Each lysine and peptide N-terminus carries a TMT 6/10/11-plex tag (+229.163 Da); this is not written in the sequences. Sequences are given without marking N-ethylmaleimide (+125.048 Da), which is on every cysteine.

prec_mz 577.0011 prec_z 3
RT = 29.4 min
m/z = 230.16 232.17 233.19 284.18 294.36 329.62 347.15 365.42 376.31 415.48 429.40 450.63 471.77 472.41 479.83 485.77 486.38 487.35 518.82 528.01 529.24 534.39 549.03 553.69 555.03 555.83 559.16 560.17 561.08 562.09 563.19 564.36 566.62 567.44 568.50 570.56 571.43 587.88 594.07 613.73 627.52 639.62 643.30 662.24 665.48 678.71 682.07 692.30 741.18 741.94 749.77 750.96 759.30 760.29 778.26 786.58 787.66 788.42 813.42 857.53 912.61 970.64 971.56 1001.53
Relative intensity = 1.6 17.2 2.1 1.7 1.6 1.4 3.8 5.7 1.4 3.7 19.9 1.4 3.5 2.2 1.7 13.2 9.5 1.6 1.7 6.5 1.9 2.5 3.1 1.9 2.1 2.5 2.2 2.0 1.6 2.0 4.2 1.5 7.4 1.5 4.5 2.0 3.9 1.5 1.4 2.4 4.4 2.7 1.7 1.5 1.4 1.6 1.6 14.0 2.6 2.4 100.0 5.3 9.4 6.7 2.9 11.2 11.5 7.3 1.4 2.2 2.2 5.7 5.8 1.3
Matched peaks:
  232.17 y2+ +GR
  347.15 y3+ +D
  759.30 y6+ +PWE
  365.42 b3++ +KAA
  857.53 b4+ +Q
  429.40 b4++
  970.64 b5+ +L
  485.77 b5++
  534.39 b6++ +P
  627.52 b7++ +W
  692.30 b8++ +E
  749.77 b9++ +D
Possible sequences:
#1 KAAQLPWEDGR [high, 99%]
Theoretical neutral mass: 1727.9724 Da; Error: +5.2 ppm; Intensity explained: 55%; Bonds covered: 7 of 10; Protein match: Beta-1,4-galactosyltransferase 7 (B4galt7, Q8R087); Position in protein: 7-17; Taxon: Mus musculus; Neutral mass: 1727.981 Da; Order not shown by the fragments: K1-A3, G10-R11

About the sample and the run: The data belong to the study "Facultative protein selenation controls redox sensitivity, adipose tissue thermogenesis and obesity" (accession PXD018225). Sample source (organism): Mus musculus. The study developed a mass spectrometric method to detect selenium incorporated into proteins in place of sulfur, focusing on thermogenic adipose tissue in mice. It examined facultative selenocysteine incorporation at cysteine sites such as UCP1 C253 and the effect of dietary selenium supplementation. Peptides were produced with trypsin as the protease. Instrument: LTQ Orbitrap Velos; fragmentation: CID. The fragment scans are low resolution (about ±0.5 m/z).